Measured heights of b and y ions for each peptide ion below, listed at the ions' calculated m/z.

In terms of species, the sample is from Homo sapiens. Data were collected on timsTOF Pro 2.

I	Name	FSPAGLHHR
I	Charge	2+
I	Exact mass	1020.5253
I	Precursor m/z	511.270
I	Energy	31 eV
| ProductMz | abundance | label |
| ----- | ----- | ----- |
| 449.237 | 30 | y3 |
| 562.321 | 100 | y4 |
| 619.342 | 94 | y5 |
| 690.379 | 91 | y6 |
| 787.432 | 59 | y7 |
| 874.464 | 57 | y8 |
$$$$

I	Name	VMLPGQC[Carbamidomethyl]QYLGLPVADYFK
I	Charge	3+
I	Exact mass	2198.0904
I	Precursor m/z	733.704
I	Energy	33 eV
| ProductMz | abundance | label |
| ----- | ----- | ----- |
| 420.219 | 62 | y7(2+) |
| 457.245 | 52 | y3 |
| 498.274 | 73 | b5 |
| 572.271 | 47 | y4 |
| 643.309 | 89 | y5 |
| 742.377 | 15 | y6 |
| 787.390 | 68 | y13(2+) |
| 839.430 | 100 | y7 |
| 879.930 | 55 | y15(2+) |
| 914.422 | 52 | b8 |
| 928.456 | 30 | y16(2+) |
| 952.514 | 22 | y8 |
| 1009.535 | 30 | y9 |
| 1247.591 | 30 | b11 |
$$$$

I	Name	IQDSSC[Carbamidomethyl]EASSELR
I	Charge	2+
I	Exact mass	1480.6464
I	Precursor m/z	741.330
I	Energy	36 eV
| ProductMz | abundance | label |
| ----- | ----- | ----- |
| 357.177 | 39 | b3 |
| 417.246 | 42 | y3 |
| 444.209 | 70 | b4 |
| 504.278 | 40 | y4 |
| 591.310 | 82 | y5 |
| 662.347 | 100 | y6 |
| 691.272 | 45 | b6 |
| 791.389 | 66 | y7 |
| 820.314 | 55 | b7 |
| 951.420 | 91 | y8 |
| 1038.452 | 62 | y9 |
| 1125.484 | 96 | y10 |
| 1240.511 | 22 | y11 |
| 1307.542 | 22 | b12 |
$$$$

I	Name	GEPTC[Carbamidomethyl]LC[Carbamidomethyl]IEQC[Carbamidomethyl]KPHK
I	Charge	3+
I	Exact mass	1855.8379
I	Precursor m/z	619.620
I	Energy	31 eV
| ProductMz | abundance | label |
| ----- | ----- | ----- |
| 381.224 | 64 | y3 |
| 600.287 | 92 | y9(2+) |
| 656.829 | 41 | y10(2+) |
| 736.844 | 100 | y11(2+) |
| 787.344 | 13 | b13(2+) |
| 787.368 | 57 | y12(2+) |
| 797.409 | 56 | y6 |
| 835.894 | 54 | y13(2+) |
| 926.451 | 31 | y7 |
| 931.401 | 43 | b8 |
| 1199.566 | 56 | y9 |
$$$$

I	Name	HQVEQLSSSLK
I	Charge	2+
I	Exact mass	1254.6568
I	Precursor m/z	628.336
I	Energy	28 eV
| ProductMz | abundance | label |
| ----- | ----- | ----- |
| 266.125 | 100 | b2 |
| 494.236 | 25 | b4 |
| 521.293 | 25 | y5 |
| 622.294 | 37 | b5 |
| 634.377 | 38 | y6 |
| 735.378 | 42 | b6 |
| 762.436 | 68 | y7 |
| 891.478 | 26 | y8 |
| 990.547 | 47 | y9 |
| 1118.605 | 50 | y10 |
$$$$

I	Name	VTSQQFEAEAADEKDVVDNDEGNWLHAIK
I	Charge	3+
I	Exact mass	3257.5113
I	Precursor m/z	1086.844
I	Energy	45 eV
| ProductMz | abundance | label |
| ----- | ----- | ----- |
| 260.197 | 49 | y2 |
| 331.234 | 100 | y3 |
| 468.293 | 47 | y4 |
| 544.273 | 53 | b5 |
| 581.377 | 42 | y5 |
| 691.341 | 22 | b6 |
| 706.334 | 34 | y12(2+) |
| 755.868 | 37 | y13(2+) |
| 767.456 | 27 | y6 |
| 820.384 | 8 | b7 |
| 874.902 | 57 | b16(2+) |
| 881.499 | 25 | y7 |
| 891.421 | 23 | b8 |
| 938.521 | 18 | y8 |
| 991.484 | 41 | y17(2+) |
| 1020.463 | 36 | b9 |
| 1048.998 | 26 | y18(2+) |
| 1067.563 | 16 | y9 |
| 1091.500 | 52 | b10 |
| 1184.556 | 25 | y21(2+) |
| 1220.075 | 26 | y22(2+) |
| 1284.596 | 37 | y23(2+) |
$$$$

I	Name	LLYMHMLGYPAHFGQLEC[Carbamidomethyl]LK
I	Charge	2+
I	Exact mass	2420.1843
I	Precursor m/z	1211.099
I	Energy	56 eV
| ProductMz | abundance | label |
| ----- | ----- | ----- |
| 521.279 | 51 | b4 |
| 658.338 | 64 | b5 |
| 789.379 | 100 | b6 |
| 994.503 | 59 | y8 |
| 1122.547 | 28 | b9 |
| 1202.599 | 40 | y10 |
| 1299.651 | 48 | y11 |
| 1632.820 | 49 | y14 |
$$$$